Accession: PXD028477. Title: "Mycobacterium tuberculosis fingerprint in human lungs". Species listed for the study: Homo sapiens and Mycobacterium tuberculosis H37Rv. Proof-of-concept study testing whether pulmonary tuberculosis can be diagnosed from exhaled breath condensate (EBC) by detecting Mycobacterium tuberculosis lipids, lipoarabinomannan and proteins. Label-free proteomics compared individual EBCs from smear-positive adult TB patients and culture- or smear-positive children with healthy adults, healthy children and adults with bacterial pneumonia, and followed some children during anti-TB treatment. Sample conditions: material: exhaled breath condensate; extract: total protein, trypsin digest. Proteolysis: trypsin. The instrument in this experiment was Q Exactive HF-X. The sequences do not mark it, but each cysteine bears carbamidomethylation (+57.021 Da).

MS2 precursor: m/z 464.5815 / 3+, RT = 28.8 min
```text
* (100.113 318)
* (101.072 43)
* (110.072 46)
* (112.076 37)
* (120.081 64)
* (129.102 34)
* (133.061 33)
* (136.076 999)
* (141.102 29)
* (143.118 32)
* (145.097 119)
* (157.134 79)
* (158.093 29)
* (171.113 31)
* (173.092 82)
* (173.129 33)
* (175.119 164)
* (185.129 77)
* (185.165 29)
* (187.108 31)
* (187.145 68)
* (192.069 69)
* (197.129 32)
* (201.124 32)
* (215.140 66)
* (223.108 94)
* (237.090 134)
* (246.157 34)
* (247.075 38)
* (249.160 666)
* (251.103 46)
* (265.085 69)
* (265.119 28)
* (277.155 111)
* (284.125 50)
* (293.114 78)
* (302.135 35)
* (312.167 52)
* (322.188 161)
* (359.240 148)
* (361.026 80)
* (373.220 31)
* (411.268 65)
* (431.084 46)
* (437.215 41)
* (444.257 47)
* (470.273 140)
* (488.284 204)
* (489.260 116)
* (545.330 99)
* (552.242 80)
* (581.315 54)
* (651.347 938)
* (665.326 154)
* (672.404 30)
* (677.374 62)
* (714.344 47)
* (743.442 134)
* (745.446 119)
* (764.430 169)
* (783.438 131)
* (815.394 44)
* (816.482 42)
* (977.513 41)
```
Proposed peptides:
  TAELPADLHAPTR | fairly confident, 90%
Modified residues: none
Precursor mass error: +1.6 ppm
Cleavages seen: 7 of 12
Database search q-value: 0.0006
Source protein: Alkyl hydroperoxide reductase Rv2159c (Rv2159c, O06218)
Organism: Mycobacterium tuberculosis
Marked peaks:
ion	m/z
y1	175.119
y3	373.220
y4	444.257
y5	581.315
y9	977.513
y9++	489.260
b2	173.092
b3	302.135
y1-NH3	158.093
y6-NH3	677.374
b3-H2O	284.125
a2	145.097
imm(H)	110.072